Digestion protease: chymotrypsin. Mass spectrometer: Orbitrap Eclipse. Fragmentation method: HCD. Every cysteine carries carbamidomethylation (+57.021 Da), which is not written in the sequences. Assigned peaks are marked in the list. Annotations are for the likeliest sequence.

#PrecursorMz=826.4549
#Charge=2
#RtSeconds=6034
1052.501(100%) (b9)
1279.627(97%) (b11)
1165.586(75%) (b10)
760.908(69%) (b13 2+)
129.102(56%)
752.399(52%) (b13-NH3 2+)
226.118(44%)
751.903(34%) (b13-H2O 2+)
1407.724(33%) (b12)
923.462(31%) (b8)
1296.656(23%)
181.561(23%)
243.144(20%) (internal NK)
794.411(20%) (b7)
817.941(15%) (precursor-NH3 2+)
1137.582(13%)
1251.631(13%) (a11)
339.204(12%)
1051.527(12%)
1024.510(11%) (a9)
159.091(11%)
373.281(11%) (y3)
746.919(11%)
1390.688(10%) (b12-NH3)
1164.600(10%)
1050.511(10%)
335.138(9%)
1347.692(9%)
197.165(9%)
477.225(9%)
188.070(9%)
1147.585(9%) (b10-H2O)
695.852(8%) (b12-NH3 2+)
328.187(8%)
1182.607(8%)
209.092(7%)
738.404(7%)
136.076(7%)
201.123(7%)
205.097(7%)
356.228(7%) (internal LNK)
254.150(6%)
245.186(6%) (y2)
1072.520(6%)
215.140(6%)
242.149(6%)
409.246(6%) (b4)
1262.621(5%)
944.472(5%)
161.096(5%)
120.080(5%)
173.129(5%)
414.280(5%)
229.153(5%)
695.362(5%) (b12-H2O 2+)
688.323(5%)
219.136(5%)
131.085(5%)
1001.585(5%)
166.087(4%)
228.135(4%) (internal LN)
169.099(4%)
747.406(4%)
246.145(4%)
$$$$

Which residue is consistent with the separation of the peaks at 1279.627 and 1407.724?
Taking the difference yields 128.097, in agreement with lysine (K), residue mass 128.095.

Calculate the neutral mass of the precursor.
Neutral mass = 2 × (m/z − 1.00728) = 1650.895 Da.

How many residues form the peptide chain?
Residues: 14.

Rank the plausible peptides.
(-17.03)-QLAIRNDEELNKLL
Match confidence: firm

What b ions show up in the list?
b4, b7, b8, b9, b10, b11, b12 and b13.

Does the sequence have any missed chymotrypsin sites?
The number of missed sites is 3: after L2, L10 and L13.

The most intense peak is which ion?
The peak at m/z 1052.501 is b9: the first 9 residues (QLAIRNDEE), charge 1+.